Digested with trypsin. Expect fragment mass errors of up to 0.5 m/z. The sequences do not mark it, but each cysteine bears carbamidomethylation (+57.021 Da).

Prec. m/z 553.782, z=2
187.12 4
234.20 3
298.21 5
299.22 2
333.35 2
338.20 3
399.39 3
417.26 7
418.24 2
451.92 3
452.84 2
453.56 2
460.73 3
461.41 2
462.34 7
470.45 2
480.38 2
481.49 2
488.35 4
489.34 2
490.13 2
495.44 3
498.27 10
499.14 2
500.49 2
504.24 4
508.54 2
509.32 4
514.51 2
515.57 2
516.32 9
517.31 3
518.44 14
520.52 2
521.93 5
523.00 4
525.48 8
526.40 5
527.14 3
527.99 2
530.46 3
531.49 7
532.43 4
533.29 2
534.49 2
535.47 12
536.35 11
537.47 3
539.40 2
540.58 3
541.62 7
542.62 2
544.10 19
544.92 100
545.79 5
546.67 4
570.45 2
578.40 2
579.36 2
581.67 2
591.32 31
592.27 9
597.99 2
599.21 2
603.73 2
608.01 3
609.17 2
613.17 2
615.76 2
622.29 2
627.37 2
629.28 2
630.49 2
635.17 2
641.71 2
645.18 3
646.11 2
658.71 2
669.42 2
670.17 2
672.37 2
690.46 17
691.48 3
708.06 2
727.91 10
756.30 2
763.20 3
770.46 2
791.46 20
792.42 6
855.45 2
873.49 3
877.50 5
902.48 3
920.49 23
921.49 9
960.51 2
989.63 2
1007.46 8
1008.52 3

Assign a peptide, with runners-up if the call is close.
VSETVEEVSK [high]

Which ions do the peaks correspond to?
187.12 [b2]; 234.20 [y2]; 298.21 [b3-H2O]; 417.26 [b4]; 418.24 [b4 iso1]; 462.34 [y4]; 488.35 [a5]; 498.27 [b5-H2O]; 499.14 [b5-H2O iso1]; 516.32 [b5]; 517.31 [b5 iso1]; 544.92 [precursor-H2O 2+]; 591.32 [y5]; 592.27 [y5 iso1]; 627.37 [b6-H2O]; 672.37 [y6-H2O]; 690.46 [y6]; 691.48 [y6 iso1]; 756.30 [b7-H2O]; 791.46 [y7]; 792.42 [y7 iso1]; 855.45 [b8-H2O]; 873.49 [b8]; 902.48 [y8-H2O]; 920.49 [y8]; 921.49 [y8 iso1]; 960.51 [b9]; 1007.46 [y9]; 1008.52 [y9 iso1]

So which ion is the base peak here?
m/z 544.92: precursor-H2O 2+, the whole peptide after loss of water.

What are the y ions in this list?
y2, y4, y5, y6, y7, y8 and y9.